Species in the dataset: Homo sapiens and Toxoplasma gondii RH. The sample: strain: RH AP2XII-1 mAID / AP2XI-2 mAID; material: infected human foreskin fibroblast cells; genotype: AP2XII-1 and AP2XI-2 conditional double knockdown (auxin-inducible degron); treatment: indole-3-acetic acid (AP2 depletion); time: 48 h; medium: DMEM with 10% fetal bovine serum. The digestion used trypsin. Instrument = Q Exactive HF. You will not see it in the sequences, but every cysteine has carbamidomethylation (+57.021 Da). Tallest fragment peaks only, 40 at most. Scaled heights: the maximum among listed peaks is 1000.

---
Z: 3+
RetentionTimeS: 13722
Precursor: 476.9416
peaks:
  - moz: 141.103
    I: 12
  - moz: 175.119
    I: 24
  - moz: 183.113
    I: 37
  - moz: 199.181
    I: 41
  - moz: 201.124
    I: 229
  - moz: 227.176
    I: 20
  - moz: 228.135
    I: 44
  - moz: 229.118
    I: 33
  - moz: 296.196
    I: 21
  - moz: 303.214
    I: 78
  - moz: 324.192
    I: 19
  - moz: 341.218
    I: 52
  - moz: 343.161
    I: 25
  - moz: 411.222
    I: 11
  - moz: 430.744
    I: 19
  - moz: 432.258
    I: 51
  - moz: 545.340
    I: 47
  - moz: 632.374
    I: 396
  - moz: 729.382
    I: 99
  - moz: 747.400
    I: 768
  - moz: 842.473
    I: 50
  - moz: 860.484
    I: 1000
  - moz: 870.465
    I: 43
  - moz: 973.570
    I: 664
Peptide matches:
  DLNLLLDSLEKR, 99%
Calculated mass: 1427.7984 Da
Intensity explained: 94%
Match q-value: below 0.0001
Neutral mass: 1427.803 Da
Fragment ions: 860.48: y7, 747.40: y6, 973.57: y8, 632.37: y5, 201.12: a2, 303.21: y2, 341.22: LNL internal, 432.26: y3, 842.47: y7-H2O, 545.34: y4, 228.14: LN internal, 199.18: LL-CO internal, 229.12: b2, 343.16: b3, 175.12: y1, 227.18: LL internal, 430.74: y7²⁺